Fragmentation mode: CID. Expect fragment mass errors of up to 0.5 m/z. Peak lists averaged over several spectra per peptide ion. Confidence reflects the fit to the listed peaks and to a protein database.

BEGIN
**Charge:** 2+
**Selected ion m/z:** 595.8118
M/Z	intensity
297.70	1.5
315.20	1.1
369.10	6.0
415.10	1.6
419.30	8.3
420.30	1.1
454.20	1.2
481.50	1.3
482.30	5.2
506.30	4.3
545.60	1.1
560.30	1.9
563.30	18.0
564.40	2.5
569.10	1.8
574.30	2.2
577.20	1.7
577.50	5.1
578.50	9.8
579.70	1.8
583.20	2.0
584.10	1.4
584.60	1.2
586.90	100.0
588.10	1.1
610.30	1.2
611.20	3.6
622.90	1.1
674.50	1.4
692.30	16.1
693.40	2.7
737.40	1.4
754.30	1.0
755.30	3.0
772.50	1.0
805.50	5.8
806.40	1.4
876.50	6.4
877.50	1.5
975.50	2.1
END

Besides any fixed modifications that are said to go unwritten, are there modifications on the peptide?
No, nothing to report.

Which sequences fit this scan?
QSVALEGSPFR
Match confidence: 99%

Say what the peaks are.
mz,ion
369.10,b4-NH3
419.30,y3
420.30,y3 iso1
482.30,b5-NH3
506.30,y4
563.30,y5
564.40,y5 iso1
586.90,prec-H2O++
611.20,b6-NH3
692.30,y6
693.40,y6 iso1
755.30,b8-NH3
805.50,y7
806.40,y7 iso1
876.50,y8
877.50,y8 iso1
975.50,y9

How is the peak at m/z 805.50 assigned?
What appears at m/z 805.50 is y7, namely the last 7 residues (LEGSPFR), charge 1+.

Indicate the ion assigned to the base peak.
m/z 586.90 represents prec-H2O++, namely the whole peptide after loss of water.

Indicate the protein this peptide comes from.
Small ribosomal subunit protein uS12m (mrps12, O14182), residues 57 to 67.

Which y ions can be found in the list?
y3, y4, y5, y6, y7, y8 and y9.